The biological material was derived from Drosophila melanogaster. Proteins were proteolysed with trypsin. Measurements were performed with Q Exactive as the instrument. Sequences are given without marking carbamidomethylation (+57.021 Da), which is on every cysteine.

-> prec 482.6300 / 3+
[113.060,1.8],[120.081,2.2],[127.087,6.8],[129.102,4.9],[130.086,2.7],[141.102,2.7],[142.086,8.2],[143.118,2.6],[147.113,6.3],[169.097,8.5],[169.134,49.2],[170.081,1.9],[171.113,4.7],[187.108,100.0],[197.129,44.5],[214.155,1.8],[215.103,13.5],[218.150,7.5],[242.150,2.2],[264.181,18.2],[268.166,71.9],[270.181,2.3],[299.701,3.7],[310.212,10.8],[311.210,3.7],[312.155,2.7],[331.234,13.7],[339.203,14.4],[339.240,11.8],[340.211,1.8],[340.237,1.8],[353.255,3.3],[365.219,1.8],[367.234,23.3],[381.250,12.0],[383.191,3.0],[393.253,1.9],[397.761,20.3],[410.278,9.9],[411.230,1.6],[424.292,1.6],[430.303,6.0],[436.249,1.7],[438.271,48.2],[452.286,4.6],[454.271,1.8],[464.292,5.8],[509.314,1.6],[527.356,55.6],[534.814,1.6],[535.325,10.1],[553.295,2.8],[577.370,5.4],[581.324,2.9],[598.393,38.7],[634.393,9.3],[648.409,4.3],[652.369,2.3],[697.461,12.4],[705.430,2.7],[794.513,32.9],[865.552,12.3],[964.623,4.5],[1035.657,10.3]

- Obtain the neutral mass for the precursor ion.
  Mass (neutral) 1444.868 Da, computed as (m/z − 1.00728) × 3.

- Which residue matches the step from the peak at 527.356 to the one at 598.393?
  Observed difference: 71.037. Matching residue: alanine (A). Residue mass: 71.037.

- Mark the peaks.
  147.113: y1+, 218.150: y2+, 331.234: y3+, 430.303: y4+, 527.356: y5+, 264.181: y5++, 598.393: y6+, 299.701: y6++, 697.461: y7+, 794.513: y8+, 397.761: y8++, 865.552: y9+, 964.623: y10+, 1035.657: y11+, 215.103: b2+, 312.155: b3+, 581.324: b6+, 652.369: b7+, 129.102: y1-H2O+, 130.086: y1-NH3+, 187.108: a2+, 141.102: AP-CO internal, 143.118: VA-CO internal, 169.097: AP internal, 169.134: VP-CO internal, 171.113: VA internal, 197.129: VP internal, 242.150: AVA internal, 268.166: PVA internal, 270.181: VAV internal, 310.212: PVL internal, 339.203: AVAP internal, 365.219: PVAP internal, 367.234: VPVA internal, 381.250: APVL internal, 438.271: PVAVA internal, 535.325: PVAVAP internal, 577.370: PVAPVL internal

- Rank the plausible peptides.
  DVPVAVAPVAPVLAK - 0.99